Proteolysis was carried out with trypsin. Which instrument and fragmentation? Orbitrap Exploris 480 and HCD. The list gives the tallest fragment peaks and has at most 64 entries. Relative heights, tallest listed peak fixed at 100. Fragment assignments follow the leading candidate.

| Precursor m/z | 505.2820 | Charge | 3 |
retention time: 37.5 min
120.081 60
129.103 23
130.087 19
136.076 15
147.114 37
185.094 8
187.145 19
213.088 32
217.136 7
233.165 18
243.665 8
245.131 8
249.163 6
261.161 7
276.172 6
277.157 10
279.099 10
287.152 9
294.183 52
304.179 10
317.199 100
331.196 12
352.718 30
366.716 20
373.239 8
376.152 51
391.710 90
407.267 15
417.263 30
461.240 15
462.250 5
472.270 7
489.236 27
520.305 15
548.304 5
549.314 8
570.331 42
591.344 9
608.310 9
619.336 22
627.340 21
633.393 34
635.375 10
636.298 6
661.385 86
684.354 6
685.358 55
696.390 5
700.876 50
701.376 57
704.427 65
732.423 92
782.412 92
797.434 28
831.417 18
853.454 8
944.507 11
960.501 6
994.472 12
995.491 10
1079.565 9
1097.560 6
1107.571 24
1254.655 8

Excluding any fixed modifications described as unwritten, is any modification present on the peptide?
No modifications to list.

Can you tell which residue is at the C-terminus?
Lysine, K.

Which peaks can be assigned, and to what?
147.114 y1 +K, 294.183 y2 +F, 407.267 y3 +L, 570.331 y4 +Y, 685.358 y5 +D, 782.412 y6 +P, 391.710 y6²⁺, 853.454 y7 +A, 627.340 y10²⁺ +RPF, 700.876 y11²⁺ +F, 261.161 b2 +LF, 417.263 b3 +R, 661.385 b5 +PF, 331.196 b5²⁺, 732.423 b6 +A, 366.716 b6²⁺, 944.507 b8 +PD, 1107.571 b9 +Y, 129.103 y1-H2O, 130.087 y1-NH3, 276.172 y2-H2O, 277.157 y2-NH3, 1079.565 y9-H2O, 233.165 a2, 633.393 a5, 704.427 a6, 185.094 internal PD-CO, 213.088 internal PD, 217.136 internal PF-CO, 245.131 internal PF, 279.099 internal DY, 304.179 internal FR, 376.152 internal PDY, 472.270 internal RPFA, 489.236 internal PDYL, 548.304 internal FRPF, 120.081 Imm-F, 136.076 Imm-Y, 701.376 y11²⁺ isotope

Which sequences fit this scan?
LFRPFAPDYLFK [99%]